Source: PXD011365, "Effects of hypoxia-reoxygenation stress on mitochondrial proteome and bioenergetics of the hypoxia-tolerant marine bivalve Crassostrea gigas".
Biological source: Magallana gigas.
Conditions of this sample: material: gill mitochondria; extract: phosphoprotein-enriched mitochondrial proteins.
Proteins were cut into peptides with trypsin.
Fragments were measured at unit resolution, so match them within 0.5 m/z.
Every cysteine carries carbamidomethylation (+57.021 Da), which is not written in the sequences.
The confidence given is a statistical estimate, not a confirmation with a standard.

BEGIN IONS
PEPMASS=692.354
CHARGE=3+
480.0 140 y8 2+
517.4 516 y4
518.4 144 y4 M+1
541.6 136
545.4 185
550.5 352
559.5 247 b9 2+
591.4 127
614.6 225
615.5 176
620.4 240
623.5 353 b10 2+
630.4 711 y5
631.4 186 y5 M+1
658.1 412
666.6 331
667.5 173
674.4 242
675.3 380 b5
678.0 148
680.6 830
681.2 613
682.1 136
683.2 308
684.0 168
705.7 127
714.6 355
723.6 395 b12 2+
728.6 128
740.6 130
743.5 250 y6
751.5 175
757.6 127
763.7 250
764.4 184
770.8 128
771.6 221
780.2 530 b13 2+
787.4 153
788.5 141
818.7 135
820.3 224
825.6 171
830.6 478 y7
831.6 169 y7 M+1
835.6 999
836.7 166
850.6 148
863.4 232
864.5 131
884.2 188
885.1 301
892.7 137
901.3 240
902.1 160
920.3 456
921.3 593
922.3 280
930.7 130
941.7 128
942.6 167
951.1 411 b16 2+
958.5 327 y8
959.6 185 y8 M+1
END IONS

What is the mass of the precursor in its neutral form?
Applying (m/z − 1.00728) × 3 yields 2074.040 Da.

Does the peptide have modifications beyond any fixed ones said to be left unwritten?
None.

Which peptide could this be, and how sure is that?
QCKEEIDTLQSLLNEVR, 99%

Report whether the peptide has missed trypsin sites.
Yes; the enzyme missed 1, after K3.

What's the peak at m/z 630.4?
That's y5 at m/z 630.4, in other words the last 5 residues (LNEVR), charge 1+.

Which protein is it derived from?
FYVE-type domain-containing protein (A0A8W8KK63), residues 108 to 124 (other genes whose proteins hold it: 1).